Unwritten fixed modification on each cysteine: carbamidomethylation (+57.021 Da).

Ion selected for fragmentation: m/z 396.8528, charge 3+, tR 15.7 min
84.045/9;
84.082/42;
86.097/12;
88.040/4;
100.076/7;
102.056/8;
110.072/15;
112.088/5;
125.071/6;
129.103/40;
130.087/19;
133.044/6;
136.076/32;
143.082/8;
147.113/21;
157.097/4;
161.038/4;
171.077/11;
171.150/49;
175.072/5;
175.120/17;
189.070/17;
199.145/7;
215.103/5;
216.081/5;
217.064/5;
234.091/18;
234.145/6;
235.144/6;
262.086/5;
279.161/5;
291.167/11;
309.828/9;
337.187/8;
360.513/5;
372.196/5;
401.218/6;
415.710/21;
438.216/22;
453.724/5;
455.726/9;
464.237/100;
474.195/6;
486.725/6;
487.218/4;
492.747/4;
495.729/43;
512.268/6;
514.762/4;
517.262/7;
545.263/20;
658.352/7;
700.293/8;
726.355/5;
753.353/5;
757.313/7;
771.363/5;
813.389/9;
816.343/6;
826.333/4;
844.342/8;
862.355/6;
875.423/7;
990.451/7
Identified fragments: y1 (175.12); y3 (401.22); y4++ (279.16); y6++ (372.20); y7++ (415.71); y8++ (464.24); y8+++ (309.83); y9++ (514.76); b2 (262.09); y6-NH3 (726.36); y7-NH3 (813.39); y8-NH3++ (455.73); a1 (133.04); a2 (234.09); imm(E-H2O) (84.05); imm(E) (102.06); imm(R-NH3) (112.09)
Sequence: CTPSGERPER
Certainty: secure
Elemental formula: C46H77N17O18S; Mass error: +1.1 ppm; Explained intensity: 31%; Protein match: MAP7 domain-containing protein 1 (Map7d1, A2AJI0); Protein's organism: Mus musculus
Further peaks fit a co-eluting peptide: VVDSDRPEGSK [z=3] - y1 (147.11); b2 (199.15); y2 (234.15); y3 (291.17); y5 (517.26); y8 (875.42); y9 (990.45)

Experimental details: The material is from Mus musculus. Conditions of this sample: material: whole brain; genotype: wild type (Grb2 fl/fl control). Digestion protease: trypsin. Peptides were fragmented with HCD and the spectra were recorded on Q Exactive Plus.